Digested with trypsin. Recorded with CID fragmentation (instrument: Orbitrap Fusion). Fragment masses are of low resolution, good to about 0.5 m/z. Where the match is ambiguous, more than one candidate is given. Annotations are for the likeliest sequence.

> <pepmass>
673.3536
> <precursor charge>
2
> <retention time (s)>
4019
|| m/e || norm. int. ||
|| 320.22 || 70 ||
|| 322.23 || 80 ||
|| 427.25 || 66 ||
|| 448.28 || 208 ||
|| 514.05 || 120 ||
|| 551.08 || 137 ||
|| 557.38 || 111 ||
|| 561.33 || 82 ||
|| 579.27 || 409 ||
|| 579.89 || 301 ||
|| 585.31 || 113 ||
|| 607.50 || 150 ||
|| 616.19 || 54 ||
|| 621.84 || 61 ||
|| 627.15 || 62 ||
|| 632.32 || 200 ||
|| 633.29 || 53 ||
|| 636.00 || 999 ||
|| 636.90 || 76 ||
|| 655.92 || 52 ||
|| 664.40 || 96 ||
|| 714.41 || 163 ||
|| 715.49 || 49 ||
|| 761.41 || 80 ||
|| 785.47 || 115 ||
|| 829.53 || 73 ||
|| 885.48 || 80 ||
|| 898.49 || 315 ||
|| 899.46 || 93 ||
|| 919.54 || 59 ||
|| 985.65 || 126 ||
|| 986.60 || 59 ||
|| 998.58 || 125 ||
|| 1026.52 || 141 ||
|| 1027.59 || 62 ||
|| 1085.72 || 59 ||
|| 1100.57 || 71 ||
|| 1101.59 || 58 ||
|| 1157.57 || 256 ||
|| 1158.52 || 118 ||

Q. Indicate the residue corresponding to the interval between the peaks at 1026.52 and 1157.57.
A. The step is 131.05; methionine (M) has residue mass 131.04 and matches it.

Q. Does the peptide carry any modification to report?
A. No, none.

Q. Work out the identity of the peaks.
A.
  320.22 y3
  448.28 y4
  561.33 y5
  632.32 y6
  761.41 y7
  919.54 y9
  427.25 b4
  585.31 b6
  714.41 b7
  785.47 b8
  898.49 b9
  1026.52 b10
  1157.57 b11
  1100.57 y11-H2O
  998.58 a10
  664.40 p-H2O²⁺
  633.29 y6 iso1
  715.49 b7 iso1
  899.46 b9 iso1
  1027.59 b10 iso1
  1158.52 b11 iso1

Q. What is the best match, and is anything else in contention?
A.
1. VQQASAEALQMLG [near certain, 99%]

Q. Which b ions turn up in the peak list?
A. b4, b6, b7, b8, b9, b10 and b11.